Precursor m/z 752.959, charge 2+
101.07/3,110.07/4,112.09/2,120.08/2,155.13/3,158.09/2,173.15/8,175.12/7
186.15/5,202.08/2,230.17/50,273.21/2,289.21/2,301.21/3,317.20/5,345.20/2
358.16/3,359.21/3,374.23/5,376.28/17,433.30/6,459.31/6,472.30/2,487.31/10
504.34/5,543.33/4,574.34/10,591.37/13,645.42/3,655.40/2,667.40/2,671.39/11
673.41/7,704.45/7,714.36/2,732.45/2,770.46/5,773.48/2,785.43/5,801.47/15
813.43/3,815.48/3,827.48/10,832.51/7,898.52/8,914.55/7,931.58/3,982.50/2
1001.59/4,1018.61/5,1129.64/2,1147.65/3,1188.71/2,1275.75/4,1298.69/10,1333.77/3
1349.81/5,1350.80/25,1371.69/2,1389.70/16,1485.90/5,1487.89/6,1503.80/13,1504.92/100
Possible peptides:
#1 (tmt)-SGLSVQISQK(tmt) - very strong
Formula: C60[13C]8H119N15[15N]2O20; Theoretical neutral mass: 1503.9026 Da; Bonds covered: 9 of 9; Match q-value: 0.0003; Source protein: Large ribosomal subunit protein bL9 (rplI, Q0K9E8); Cleavage: one end was not made by the enzyme
Annotated peaks: 101.07 imm(Q); 230.17 cleaved tag; 289.21 a1; 317.20 b1; 374.23 b2; 376.28 y1; 459.31 a3; 487.31 b3; 504.34 y2; 574.34 b4; 591.37 y3; 645.42 a5; 655.40 b5-H2O; 673.41 b5; 704.45 y4; 773.48 a6; 801.47 b6; 815.48 y5-NH3; 832.51 y5; 914.55 b7; 931.58 y6; 1001.59 b8; 1018.61 y7; 1129.64 b9; 1188.71 y9; 1504.92 precursor

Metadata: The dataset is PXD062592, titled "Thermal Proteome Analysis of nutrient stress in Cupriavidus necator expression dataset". Source species: Cupriavidus necator H16. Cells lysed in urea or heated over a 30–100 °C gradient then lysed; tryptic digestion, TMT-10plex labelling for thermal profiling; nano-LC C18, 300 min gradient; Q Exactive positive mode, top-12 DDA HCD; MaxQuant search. Conditions of this sample: strain: H16; material: cells. Proteolysis was carried out with trypsin. Which instrument? Q Exactive. Fragments with a clear isotope pattern were recalculated as singly charged ions.